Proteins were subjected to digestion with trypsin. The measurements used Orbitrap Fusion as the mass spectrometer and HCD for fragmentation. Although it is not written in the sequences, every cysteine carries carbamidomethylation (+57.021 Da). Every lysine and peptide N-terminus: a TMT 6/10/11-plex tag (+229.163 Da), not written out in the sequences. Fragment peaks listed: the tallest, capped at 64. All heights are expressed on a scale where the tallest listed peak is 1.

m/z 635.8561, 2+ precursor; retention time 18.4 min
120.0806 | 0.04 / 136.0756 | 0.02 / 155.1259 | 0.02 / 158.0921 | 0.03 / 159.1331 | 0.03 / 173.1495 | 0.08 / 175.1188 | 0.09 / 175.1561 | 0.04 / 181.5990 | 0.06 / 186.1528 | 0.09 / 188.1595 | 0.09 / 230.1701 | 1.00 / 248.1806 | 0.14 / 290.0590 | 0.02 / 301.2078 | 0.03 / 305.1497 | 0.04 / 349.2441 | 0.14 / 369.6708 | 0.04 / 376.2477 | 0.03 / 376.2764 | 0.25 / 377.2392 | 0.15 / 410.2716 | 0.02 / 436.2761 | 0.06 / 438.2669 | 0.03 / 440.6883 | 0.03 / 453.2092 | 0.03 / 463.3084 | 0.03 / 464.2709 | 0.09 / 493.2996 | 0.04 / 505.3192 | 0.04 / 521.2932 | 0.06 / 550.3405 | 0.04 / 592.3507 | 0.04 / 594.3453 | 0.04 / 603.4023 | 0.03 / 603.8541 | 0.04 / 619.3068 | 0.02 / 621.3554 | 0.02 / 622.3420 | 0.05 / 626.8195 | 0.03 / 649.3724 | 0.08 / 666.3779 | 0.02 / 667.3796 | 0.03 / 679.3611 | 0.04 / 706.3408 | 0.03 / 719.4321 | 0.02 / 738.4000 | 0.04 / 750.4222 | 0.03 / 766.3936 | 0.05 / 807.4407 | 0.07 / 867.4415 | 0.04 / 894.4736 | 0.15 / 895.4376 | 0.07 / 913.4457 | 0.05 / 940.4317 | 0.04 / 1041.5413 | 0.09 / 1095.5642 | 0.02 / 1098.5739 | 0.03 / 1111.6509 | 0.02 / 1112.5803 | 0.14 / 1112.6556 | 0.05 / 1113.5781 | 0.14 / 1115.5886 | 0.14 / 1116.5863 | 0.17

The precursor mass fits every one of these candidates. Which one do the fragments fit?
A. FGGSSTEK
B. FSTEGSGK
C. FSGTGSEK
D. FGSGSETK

FSGTGSEK, listed as C.

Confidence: confident
Ions assigned: immonium F = 120.0806 | intact tag = 230.1701 | a1 = 349.2441 | y1 = 376.2764 | b1 = 377.2392 | a2 = 436.2761 | b2 = 464.2709 | a3 = 493.2996 | y2 = 505.3192 | b3 = 521.2932 | y3 = 592.3507 | a4 = 594.3453 | b4 = 622.3420 | y4 = 649.3724 | b5 = 679.3611 | a6 = 738.4000 | y5 = 750.4222 | b6 = 766.3936 | y6 = 807.4407 | a7 = 867.4415 | y7 = 894.4736 | b7 = 895.4376